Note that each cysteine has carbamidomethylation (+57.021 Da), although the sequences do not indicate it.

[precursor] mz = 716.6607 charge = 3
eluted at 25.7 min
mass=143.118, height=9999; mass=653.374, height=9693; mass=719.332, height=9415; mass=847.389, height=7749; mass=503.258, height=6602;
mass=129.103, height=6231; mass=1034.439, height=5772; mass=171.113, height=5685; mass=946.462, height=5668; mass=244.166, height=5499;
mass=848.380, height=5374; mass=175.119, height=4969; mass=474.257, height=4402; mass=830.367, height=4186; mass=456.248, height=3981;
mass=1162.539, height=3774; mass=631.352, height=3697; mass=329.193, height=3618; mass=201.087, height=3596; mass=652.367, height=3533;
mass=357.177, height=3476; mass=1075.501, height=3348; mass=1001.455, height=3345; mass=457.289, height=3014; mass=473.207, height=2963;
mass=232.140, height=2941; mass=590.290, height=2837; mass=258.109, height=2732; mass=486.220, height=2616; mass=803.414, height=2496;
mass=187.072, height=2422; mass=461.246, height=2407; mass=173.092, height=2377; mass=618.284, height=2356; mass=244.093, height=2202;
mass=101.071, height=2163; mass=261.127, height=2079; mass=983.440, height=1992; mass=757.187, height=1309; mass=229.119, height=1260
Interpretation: KAVAEEDNGSIGEETDSSPGR
Confidence in the match: high, 90%
Elemental formula: C85H138N26O39 | Precursor mass error: -0.5 ppm | Matched intensity: 31% | Bonds covered: 9 of 20 | Protein match: Stromal interaction molecule 1 (STIM1, Q13586) | Protein's organism: Homo sapiens | Order not fixed by the main ion series: K1-S10, G12-E13
Labelled peaks:
ion	m/z
y1	175.119
y2	232.140
y3	329.193
y5	503.258
y6	618.284
y7	719.332
y8-H2O	830.367
y8	848.380
b10-H2O	983.440
b10	1001.455
y10	1034.439

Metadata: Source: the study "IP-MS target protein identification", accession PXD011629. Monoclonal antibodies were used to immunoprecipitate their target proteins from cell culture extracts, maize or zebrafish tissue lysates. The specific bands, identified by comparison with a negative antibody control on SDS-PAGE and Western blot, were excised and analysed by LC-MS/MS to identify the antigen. Enzymatic digestion was performed using trypsin. MS2 fragmentation method: HCD.